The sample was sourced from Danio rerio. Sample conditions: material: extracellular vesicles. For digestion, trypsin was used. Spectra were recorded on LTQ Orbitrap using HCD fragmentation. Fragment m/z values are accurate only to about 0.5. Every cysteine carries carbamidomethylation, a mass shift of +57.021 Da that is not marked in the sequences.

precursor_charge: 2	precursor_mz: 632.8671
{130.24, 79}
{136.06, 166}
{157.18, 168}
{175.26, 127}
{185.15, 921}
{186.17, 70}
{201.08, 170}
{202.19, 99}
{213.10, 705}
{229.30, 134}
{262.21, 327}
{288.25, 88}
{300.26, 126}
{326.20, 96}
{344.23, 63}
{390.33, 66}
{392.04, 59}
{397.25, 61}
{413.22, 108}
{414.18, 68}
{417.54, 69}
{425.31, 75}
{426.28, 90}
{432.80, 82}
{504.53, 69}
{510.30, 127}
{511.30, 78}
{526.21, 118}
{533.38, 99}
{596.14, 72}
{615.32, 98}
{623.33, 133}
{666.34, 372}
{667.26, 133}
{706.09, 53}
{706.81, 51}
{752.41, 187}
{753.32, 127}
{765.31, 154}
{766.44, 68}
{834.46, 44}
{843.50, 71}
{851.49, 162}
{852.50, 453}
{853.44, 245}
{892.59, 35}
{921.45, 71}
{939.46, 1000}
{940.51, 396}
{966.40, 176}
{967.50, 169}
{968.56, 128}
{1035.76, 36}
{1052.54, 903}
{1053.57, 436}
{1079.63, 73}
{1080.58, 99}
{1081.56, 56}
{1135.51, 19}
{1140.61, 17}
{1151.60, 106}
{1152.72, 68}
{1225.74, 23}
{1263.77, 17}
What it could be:
1. LVISSVSQYLR - near certain, 99%
Calculated monoisotopic mass: 1263.7187 Da
Precursor error: +0.8 ppm
Intensity explained: 63%
Cleavages seen: 8 of 10
Protein: Kelch-like protein 31 (klhl43, A0AC58I1C1)
Position in protein: 108-118
Neutral mass: 1263.720 Da
Assignments:
136.06 Imm-Y
157.18 y1-H2O
175.26 y1
185.15 a2
213.10 b2
288.25 y2
326.20 b3
413.22 b4
666.34 y5
667.26 y5 iso1
765.31 y6
766.44 y6 iso1
834.46 y7-H2O
852.50 y7
853.44 y7 iso1
921.45 y8-H2O
939.46 y8
940.51 y8 iso1
1052.54 y9
1053.57 y9 iso1
1151.60 y10
1152.72 y10 iso1